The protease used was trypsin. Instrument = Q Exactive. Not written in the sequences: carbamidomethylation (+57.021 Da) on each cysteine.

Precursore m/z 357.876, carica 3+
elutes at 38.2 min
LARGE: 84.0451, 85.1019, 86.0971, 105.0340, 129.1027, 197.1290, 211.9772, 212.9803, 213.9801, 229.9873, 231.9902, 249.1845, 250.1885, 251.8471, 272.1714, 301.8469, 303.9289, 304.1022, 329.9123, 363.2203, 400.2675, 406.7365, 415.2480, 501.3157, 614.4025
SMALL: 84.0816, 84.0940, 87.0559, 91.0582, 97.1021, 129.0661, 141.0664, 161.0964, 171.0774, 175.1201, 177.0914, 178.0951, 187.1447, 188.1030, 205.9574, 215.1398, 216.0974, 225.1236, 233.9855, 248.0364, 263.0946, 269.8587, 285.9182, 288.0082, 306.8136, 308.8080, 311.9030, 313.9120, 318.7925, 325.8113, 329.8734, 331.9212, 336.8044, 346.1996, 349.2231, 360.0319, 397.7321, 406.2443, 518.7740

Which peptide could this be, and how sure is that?
ELNTLTKPR
Probability: 0.99

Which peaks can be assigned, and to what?
175.1201 is y1, 272.1714 is y2, 400.2675 is y3, 501.3157 is y4, 614.4025 is y5, 415.2480 is y7^2, 349.2231 is y6-H2O^2, 406.2443 is y7-H2O^2, 406.7365 is y7-NH3^2, 225.1236 is b2-H2O, 215.1398 is a2, 84.0451 is E-H2O immonium, 84.0816 is K-NH3 immonium, 86.0971 is L/I immonium, 87.0559 is N immonium

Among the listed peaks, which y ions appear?
y1, y2, y3, y4, y5 and y7.

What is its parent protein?
Uncharacterized protein (Tc00.1047053509047.14, Q4D6E1, Trypanosoma cruzi), residues 229 to 237; the same sequence is also encoded elsewhere (other genes: 1).